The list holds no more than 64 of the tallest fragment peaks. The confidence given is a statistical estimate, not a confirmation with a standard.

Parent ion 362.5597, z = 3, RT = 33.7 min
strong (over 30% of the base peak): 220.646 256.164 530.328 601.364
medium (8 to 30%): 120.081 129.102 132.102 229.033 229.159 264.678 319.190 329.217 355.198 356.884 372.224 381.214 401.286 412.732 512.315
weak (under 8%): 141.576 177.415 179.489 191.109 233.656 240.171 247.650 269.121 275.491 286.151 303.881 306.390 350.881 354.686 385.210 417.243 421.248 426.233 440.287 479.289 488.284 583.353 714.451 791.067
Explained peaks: 129.102 = b2++ | 132.102 = y1+ | 240.171 = b2-NH3+ | 286.151 = int(ER) | 355.198 = b3-NH3+ | 356.884 = parent-NH3+++ | 372.224 = b3+ | 401.286 = y3+ | 412.732 = b7-NH3++ | 421.248 = b7++ | 479.289 = y8++ | 512.315 = y4-H2O+ | 530.328 = y4+ | 583.353 = y5-H2O+ | 601.364 = y5+ | 714.451 = y6+
Peptide call: KKDIAERLL - 99%
Modified residues: none | Calculated mass: 1084.6604 Da | Precursor error: -2.9 ppm | Bond coverage: 8 of 8 | Source protein: Uncharacterized protein KIAA0513 (KIAA0513, O60268) | Organism: Homo sapiens | Measured neutral mass: 1084.657 Da | Residues whose order the peaks leave open: none

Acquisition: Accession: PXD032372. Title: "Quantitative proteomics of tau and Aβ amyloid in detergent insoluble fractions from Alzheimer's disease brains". The sample originates from Homo sapiens. Sample details: material: frontal cortex; clinical group: Alzheimer's disease. The digest was prepared with Lys-N. Recorded with HCD fragmentation (instrument: Orbitrap Eclipse).